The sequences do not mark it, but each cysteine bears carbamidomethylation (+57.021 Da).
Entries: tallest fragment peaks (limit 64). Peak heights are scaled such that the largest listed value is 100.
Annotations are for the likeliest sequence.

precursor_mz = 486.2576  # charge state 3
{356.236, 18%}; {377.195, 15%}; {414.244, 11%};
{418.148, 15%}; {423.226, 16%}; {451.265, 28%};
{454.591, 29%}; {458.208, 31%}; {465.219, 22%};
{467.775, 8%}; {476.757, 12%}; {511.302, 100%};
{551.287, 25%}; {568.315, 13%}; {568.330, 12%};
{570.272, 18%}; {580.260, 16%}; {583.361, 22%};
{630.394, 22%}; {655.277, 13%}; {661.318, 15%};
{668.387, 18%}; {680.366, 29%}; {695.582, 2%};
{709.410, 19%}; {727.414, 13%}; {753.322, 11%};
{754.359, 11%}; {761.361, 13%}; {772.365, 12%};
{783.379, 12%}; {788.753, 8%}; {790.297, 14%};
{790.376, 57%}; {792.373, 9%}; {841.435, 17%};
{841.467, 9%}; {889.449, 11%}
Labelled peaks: 414.244 [y4] | 511.302 [y5] | 568.315 [y6] | 661.318 [b6] | 790.376 [b7] | 889.449 [b8] | 551.287 [y6-NH3] | 772.365 [b7-H2O] | 423.226 [internal-PPVE]
Putative IDs:
- EHTPPVEVGPAAPR, 90%
Modified residues: none; Elemental formula: C64H101N19O20; Monoisotopic mass: 1455.7470 Da; Precursor error: +2.7 ppm; Matched intensity: 36%; Backbone bonds with an ion: 5 of 13; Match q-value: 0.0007; Neutral mass: 1455.751 Da; Order not shown by the fragments: E1-V6, A11-R14

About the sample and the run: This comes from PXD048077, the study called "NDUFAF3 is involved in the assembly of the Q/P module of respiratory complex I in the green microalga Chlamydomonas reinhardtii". Sample organism: Chlamydomonas reinhardtii. Sample details: material: purified mitochondria; extract: immunoprecipitation eluate. The digesting enzyme was trypsin. The experiment used Q Exactive as its mass spectrometer.